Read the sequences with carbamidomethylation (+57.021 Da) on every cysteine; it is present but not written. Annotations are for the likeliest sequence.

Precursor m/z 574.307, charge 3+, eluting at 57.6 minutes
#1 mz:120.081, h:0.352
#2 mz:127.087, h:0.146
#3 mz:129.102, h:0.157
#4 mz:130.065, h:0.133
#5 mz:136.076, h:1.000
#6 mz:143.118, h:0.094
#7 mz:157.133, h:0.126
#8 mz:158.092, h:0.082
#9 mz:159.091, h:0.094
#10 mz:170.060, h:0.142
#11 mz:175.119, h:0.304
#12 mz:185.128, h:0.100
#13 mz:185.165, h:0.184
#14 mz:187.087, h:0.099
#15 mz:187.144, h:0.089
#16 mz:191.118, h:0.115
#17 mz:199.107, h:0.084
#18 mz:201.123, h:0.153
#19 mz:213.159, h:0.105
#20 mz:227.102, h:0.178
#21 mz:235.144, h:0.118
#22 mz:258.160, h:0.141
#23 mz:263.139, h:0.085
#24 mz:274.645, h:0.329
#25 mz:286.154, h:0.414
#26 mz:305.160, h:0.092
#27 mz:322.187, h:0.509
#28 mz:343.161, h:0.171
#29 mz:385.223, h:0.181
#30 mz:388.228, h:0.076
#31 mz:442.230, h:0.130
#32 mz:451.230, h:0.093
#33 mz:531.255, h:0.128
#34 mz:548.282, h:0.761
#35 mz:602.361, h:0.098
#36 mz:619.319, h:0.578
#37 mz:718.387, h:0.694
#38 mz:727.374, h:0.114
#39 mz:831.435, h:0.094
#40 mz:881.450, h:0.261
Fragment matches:
imm(F): 120.081
imm(Y): 136.076
y1-NH3: 158.092
imm(W): 159.091
y1: 175.119
VL-CO internal: 185.165
PE-CO internal: 199.107
VL internal: 213.159
PE internal: 227.102
YV-CO internal: 235.144
a2: 258.160
YV internal: 263.139
y4++: 274.645
b2: 286.154
y2-NH3: 305.160
y2: 322.187
LND internal: 343.161
b3: 385.223
VLND internal: 442.230
y3: 451.230
y4-NH3: 531.255
y4: 548.282
y5: 619.319
y6: 718.387
b6: 727.374
y7: 881.450
Hits:
- VWVLNDLYVAPEFR	very strong
Modifications: none; Calculated mass: 1719.8984 Da; Matched intensity: 82%; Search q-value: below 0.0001; Protein: Acetyltransferase (VSAL_I1473, B6EL59); Neutral mass: 1719.899 Da

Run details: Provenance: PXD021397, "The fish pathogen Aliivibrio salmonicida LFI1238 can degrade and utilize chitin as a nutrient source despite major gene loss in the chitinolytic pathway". Species sampled: Aliivibrio salmonicida LFI1238. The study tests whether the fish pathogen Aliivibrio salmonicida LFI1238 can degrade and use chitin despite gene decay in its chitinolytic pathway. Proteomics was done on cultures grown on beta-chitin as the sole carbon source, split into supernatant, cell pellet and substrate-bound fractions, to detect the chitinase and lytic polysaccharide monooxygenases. Recorded for this sample: strain: LFI1238; medium: minimal medium with 1% beta-chitin as sole carbon source; time: mid-exponential phase. Digestion was done with trypsin. Acquisition details: instrument Q Exactive, fragmentation HCD.